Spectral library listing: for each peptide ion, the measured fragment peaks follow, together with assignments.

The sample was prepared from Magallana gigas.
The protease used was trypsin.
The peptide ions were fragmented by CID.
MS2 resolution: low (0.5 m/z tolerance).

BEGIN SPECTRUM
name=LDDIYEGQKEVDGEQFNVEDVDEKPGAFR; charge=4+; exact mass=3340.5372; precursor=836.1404
# mz,abundance,label
500.18,0.20,
502.24,0.21,
518.26,0.11,
547.27,0.10,y5
581.27,0.22,
582.37,0.19,
596.43,0.10,b10 2+
628.27,0.12,
631.66,0.21,
657.28,0.80,y6-H2O
663.22,0.24,
664.27,0.10,
681.36,0.14,
703.50,0.12,b12 2+
717.66,0.13,
738.20,0.14,
738.99,0.24,
744.41,0.13,
774.69,0.13,
780.12,0.13,
803.62,0.11,
805.43,0.11,
812.05,0.36,y14 2+
813.01,0.11,
814.32,0.19,
815.57,0.12,
817.56,0.17,
818.59,0.30,
819.40,0.14,
824.01,0.16,
826.71,0.52,
827.64,0.32,
865.38,0.36,y23 3+
868.12,0.16,
876.00,0.25,y15 2+
891.37,0.24,
892.38,0.12,
902.45,0.15,
906.04,0.14,
907.72,0.11,
908.61,0.35,
924.49,0.36,
956.58,0.18,
962.36,0.35,
962.99,1.00,
963.92,0.15,
969.07,0.25,y17 2+
990.57,0.22,
991.44,0.12,
1000.32,0.13,
1023.55,0.23,
1026.63,0.58,y18 2+
1027.50,0.28,
1033.38,0.11,
1038.98,0.35,y27 3+
1046.53,0.13,
1071.52,0.11,
1076.63,0.30,
1077.40,0.21,
1136.55,0.12,
1140.88,0.11,y20 2+
1153.47,0.11,
1208.62,0.11,
1313.64,0.45,
END SPECTRUM
Confidence: high

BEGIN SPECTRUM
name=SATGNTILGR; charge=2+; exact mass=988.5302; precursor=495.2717
# mz,abundance,label
159.08,0.01,
232.13,0.06,
260.18,0.01,
345.28,0.05,y3
407.43,0.07,
416.39,0.18,y8 2+
458.36,0.04,y4
471.57,0.01,
472.35,0.03,
473.40,0.01,
477.53,0.08,
478.35,0.02,
483.31,0.02,
486.36,1.00,prec-H2O 2+
487.29,0.04,
514.18,0.01,
515.24,0.01,
559.36,0.02,y5
618.92,0.02,
627.23,0.02,
628.31,0.02,
645.35,0.01,b7
673.41,0.03,y6
678.40,0.01,
730.39,0.05,
731.45,0.01,
740.39,0.02,
741.36,0.02,
758.34,0.02,b8
793.35,0.01,
831.42,0.06,y8
832.42,0.02,y8 iso1
END SPECTRUM
Confidence: high